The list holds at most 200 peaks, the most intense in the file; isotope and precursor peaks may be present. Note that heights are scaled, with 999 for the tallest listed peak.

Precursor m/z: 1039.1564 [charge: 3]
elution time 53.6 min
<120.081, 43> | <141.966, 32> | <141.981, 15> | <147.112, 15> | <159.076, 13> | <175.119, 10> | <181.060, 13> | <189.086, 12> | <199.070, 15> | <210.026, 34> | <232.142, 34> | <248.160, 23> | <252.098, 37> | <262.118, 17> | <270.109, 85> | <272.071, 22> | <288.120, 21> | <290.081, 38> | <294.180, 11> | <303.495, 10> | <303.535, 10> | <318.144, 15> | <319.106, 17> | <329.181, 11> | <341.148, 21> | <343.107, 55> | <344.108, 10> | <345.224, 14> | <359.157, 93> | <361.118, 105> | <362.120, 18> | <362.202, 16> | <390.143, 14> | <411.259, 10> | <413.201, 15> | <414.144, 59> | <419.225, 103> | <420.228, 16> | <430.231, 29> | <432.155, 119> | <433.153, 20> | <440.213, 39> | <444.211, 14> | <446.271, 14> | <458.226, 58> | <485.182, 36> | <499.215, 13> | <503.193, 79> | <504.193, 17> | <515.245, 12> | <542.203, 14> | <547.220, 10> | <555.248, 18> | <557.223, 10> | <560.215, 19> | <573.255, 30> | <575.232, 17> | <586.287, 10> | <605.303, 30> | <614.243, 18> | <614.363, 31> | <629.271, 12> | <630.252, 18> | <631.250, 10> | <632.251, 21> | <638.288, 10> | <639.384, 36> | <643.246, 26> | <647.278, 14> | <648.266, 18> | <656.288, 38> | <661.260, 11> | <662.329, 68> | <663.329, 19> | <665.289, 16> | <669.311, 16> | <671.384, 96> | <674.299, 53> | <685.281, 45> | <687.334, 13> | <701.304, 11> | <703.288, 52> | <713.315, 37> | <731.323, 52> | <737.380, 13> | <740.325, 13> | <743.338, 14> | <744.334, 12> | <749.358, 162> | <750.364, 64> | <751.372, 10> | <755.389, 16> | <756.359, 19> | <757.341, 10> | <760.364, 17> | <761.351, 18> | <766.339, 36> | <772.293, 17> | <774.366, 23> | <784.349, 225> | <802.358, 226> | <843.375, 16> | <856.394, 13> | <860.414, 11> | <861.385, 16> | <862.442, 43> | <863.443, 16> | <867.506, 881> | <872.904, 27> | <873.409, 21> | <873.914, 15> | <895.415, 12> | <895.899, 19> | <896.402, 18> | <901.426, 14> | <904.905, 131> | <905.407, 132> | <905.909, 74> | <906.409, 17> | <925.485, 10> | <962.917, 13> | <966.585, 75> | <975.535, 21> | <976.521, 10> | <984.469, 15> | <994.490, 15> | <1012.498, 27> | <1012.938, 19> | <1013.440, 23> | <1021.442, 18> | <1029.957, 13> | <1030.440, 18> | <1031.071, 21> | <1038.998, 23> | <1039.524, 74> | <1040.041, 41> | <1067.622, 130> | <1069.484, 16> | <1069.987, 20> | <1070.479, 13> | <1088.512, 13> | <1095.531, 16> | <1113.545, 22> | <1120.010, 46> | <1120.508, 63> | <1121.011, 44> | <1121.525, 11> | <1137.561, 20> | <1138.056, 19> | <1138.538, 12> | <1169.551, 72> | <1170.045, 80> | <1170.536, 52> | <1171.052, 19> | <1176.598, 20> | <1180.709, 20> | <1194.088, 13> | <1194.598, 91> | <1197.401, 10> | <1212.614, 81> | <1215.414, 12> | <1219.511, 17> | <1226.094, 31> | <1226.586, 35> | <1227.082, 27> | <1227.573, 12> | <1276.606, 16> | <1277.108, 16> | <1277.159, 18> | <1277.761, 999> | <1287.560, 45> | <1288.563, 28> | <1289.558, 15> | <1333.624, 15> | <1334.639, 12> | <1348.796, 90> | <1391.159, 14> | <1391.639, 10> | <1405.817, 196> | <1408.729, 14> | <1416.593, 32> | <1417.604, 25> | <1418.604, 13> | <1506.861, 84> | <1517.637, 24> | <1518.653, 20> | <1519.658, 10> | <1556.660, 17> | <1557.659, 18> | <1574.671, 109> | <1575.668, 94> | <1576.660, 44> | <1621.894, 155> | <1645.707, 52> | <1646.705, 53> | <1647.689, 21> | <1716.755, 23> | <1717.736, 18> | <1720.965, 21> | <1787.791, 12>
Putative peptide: STFNNTIVTITDPHGNAISW[Dioxidation]ASSGNM[Oxidation]GFK 0.35
Measured neutral mass: 3114.447 Da
Fragment assignments:
mz,ion
120.08,immonium F
147.11,y1
189.09,b2
294.18,y2
318.14,b3-18
547.22,b5-17
605.30,y6-64
647.28,b6-18
648.27,b6-17
665.29,b6
669.31,y6
760.36,b7-18
761.35,b7-17
843.38,y8
856.39,y16(2+)
860.41,b8-17
872.90,y17-64(2+)
873.41,y17-64(2+)+i
873.91,y17-64(2+)+2i
895.90,y17-18(2+)
896.40,y17-18(2+)+i
904.91,y17(2+)
905.41,y17(2+)+i
905.91,y17(2+)+2i
906.41,y17(2+)+3i
1012.94,y19(2+)
1013.44,y19(2+)+i
1069.48,y20(2+)
1069.99,y20(2+)+i
1120.01,y21(2+)
1120.51,y21(2+)+i
1121.01,y21(2+)+2i
1169.55,y22(2+)
1170.05,y22(2+)+i
1194.09,y23-64(2+)
1219.51,y11
1226.09,y23(2+)
1226.59,y23(2+)+i
1227.08,y23(2+)+2i
1276.61,y24(2+)
1277.11,y24(2+)+i
1333.62,y25(2+)
1556.66,y15-18
1557.66,y15-18+i
1574.67,y15
1575.67,y15+i
1576.66,y15+2i

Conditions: The sample originates from Cohnella sp. The sample: strain: 56 VKM B-36720; genome: JAZDQE000000000; material: culture supernatant (secretome); extract: in-gel tryptic digest. The digesting enzyme was trypsin. How were the spectra acquired? On Q Exactive HF, using HCD.